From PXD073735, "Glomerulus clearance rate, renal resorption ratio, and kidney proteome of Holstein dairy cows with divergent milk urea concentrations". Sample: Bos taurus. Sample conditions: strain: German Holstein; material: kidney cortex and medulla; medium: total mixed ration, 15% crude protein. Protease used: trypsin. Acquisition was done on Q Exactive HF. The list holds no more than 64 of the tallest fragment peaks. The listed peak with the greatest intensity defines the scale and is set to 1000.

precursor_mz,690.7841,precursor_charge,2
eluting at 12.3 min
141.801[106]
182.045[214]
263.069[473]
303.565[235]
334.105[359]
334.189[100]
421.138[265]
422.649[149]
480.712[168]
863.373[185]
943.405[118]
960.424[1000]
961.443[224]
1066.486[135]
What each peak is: y8 at 863.373; y9 at 960.424; y9(2+) at 480.712; b2 at 263.069; b3 at 334.105; b4 at 421.138; y9-NH3 at 943.405
Best hit: DM(+15.99)ASPPSDSNESK, probable, 90%
Elemental formula: C53H85N15O26S | Monoisotopic mass: 1379.5511 Da | Mass error: +1.9 ppm | Explained intensity: 69% | Bond coverage: 4 of 12 | Source protein: SEC23-interacting protein (SEC23IP, A0AAA9TNE8)